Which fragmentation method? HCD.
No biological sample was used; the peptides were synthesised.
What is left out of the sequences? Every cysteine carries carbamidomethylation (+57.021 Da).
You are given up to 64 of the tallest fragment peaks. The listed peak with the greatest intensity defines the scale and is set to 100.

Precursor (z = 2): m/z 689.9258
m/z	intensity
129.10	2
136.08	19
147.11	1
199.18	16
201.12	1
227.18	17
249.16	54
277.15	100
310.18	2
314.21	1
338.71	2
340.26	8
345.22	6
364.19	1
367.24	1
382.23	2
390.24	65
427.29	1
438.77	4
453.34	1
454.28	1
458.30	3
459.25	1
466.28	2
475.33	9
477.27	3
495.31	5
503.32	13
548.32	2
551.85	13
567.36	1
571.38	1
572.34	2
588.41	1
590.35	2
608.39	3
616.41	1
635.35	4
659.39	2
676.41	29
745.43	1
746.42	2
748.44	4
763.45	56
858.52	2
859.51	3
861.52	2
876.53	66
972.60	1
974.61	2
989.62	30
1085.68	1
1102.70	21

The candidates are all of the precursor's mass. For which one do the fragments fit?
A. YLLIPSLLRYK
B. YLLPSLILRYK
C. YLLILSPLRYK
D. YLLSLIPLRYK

The peptide is YLLILSPLRYK (C).

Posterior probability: 0.99
Annotation:
y1-H2O	129.10
Y immonium	136.08
y1	147.11
int. LL-CO	199.18
int. LS	201.12
int. LL	227.18
a2	249.16
b2	277.15
y2	310.18
int. ILS	314.21
y5²⁺	338.71
int. LLI	340.26
int. PLR	367.24
y6²⁺	382.23
b3	390.24
int. LILS	427.29
y7²⁺	438.77
int. LLIL	453.34
int. SPLR	454.28
y3	466.28
a4	475.33
y8²⁺	495.31
b4	503.32
y9²⁺	551.85
a5	588.41
y10²⁺	608.39
b5	616.41
y5-NH3	659.39
y5	676.41
y6-H2O	745.43
y6-NH3	746.42
y6	763.45
y7-H2O	858.52
y7-NH3	859.51
y7	876.53
y8-NH3	972.60
y8	989.62
y9-NH3	1085.68
y9	1102.70